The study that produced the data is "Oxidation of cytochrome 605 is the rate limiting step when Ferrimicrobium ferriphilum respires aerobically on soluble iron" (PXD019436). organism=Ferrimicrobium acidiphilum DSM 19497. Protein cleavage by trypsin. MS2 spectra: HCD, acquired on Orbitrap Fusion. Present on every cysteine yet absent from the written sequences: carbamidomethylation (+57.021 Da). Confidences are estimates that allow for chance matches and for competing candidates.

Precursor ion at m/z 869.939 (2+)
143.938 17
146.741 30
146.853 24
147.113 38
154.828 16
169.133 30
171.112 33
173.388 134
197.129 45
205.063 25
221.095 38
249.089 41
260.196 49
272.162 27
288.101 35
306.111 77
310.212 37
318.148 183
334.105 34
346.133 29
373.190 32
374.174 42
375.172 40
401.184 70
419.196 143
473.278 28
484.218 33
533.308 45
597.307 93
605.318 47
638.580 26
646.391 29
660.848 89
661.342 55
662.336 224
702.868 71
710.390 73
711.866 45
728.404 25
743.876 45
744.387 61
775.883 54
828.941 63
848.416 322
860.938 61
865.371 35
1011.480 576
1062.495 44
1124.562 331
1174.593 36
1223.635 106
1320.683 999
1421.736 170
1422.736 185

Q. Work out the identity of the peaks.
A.
  1320.683 y11
  1011.480 y8
  1124.562 y9
  848.416 y7
  662.336 y6
  1422.736 y12 isotope
  318.148 b3
  1421.736 y12
  419.196 b4
  1223.635 y10
  597.307 b6-H2O
  660.848 y11++
  306.111 int GM(ox)T
  710.390 b7-H2O
  401.184 b4-H2O
  860.938 prec-H2O++
  775.883 y13-H2O++
  260.196 y2
  605.318 y5
  197.129 int PV
  249.089 int M(ox)T
  221.095 int M(ox)T-CO
  147.113 y1
  310.212 int PVI
  288.101 int GM(ox)T-H2O
  171.112 b2
  169.133 int PV-CO
  473.278 int PVIY
  205.063 int GM(ox)
  728.404 b7

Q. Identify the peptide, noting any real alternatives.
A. LGM(ox)TPVIYWGSEELK (prob. 0.99)

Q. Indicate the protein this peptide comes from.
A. Acyl-CoA dehydrogenase (acdA3, A0A0D8FWK1), residues 113 to 127.